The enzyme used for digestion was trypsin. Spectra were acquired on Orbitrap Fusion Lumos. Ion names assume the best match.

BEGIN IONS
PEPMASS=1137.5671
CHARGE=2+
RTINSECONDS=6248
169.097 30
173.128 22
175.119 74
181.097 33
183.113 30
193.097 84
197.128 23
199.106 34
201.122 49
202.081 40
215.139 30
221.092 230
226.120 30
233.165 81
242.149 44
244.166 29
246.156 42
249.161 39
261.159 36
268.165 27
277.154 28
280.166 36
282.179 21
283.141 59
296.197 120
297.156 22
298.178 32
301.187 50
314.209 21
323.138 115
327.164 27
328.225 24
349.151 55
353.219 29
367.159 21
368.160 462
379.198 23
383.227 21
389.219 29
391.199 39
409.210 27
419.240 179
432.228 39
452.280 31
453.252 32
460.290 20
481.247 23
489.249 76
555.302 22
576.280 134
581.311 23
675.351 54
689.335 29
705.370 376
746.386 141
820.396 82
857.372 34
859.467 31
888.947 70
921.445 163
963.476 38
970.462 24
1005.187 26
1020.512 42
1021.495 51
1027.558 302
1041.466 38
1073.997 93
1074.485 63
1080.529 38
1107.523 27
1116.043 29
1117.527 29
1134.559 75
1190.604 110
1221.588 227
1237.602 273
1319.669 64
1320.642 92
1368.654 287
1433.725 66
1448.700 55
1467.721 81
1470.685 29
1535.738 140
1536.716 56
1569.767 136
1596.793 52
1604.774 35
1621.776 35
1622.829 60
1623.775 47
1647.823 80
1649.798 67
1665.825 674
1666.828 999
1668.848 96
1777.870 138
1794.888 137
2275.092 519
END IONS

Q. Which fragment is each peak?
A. 175.119 -> y1, 246.156 -> y2, 460.290 -> y4, 705.370 -> y6, 820.396 -> y7, 921.445 -> y8, 1020.512 -> y9, 1134.559 -> y10, 1221.588 -> y11, 1368.654 -> y12, 1467.721 -> y13, 1665.825 -> y15, 221.092 -> b2, 368.160 -> b3, 481.247 -> b4, 1569.767 -> b14, 1117.527 -> y10-NH3, 1647.823 -> y15-H2O, 689.335 -> b6-NH3, 193.097 -> a2, 453.252 -> a4, 280.166 -> int. PTV-H2O, 298.178 -> int. PTV, 327.164 -> int. QPT, 349.151 -> int. FSN, 389.219 -> int. FIQ, 1666.828 -> y15 isotope

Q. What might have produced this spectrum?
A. GYFIQPTVFSNVTDNMTIAR
Assignment confidence: 99%

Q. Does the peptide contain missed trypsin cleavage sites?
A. Zero missed sites.

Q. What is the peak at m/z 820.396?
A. The annotation at m/z 820.396 is y7, which stands for the last 7 residues (DNMTIAR), charge 1+.

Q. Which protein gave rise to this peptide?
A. Aldehyde dehydrogenase domain-containing protein (g.25800, A0A1B6FFT3, Cuerna arida), residues 479 to 498.

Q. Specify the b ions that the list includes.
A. b2, b3, b4 and b14.